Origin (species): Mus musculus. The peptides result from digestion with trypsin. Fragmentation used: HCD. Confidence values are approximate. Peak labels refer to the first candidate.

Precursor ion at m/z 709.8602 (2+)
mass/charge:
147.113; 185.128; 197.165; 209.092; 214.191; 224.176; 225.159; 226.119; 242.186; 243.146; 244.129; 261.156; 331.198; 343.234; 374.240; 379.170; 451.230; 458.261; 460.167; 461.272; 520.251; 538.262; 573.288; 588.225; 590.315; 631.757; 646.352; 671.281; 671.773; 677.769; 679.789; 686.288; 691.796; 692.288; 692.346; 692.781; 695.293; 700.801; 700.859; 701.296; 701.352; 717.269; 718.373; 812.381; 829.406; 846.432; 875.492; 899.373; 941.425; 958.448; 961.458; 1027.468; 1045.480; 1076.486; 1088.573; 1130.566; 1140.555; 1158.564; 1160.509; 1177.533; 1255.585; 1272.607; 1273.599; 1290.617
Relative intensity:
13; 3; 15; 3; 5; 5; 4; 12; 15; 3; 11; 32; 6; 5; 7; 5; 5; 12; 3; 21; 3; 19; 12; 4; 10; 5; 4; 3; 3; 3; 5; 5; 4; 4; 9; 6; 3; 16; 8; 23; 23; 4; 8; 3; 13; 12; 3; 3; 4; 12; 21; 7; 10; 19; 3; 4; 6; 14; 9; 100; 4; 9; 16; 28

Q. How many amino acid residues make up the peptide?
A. 12 amino acid residues.

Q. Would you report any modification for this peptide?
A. No, nothing to report.

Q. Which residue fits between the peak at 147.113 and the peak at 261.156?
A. Peak-to-peak difference 114.043; matches asparagine (N), residue mass 114.043.

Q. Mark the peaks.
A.
y1: 147.113
y2: 261.156
y3: 374.240
y4: 461.272
y5: 590.315
y6: 718.373
y7: 846.432
y8: 961.458
y9: 1076.486
y10: 1177.533
y11: 1290.617
b2: 242.186
b3: 343.234
b4: 458.261
b5: 573.288
b6: 701.352
b7: 829.406
b8: 958.448
b9: 1045.480
b10: 1158.564
b11: 1272.607
y2-H2O: 243.146
y2-NH3: 244.129
y10-NH3: 1160.509
y11-NH3: 1273.599
b2-H2O: 224.176
b2-NH3: 225.159
b7-NH3: 812.381
b8-NH3: 941.425
b9-H2O: 1027.468
b10-H2O: 1140.555
b11-NH3: 1255.585
a2: 214.191
a10: 1130.566
precursor-H2O^2: 700.859
internal TDDQ: 460.167

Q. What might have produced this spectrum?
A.
* KITDDQQESLNK: 99%

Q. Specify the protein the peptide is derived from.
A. Lupus La protein homolog (Ssb, P32067), residues 316 to 327.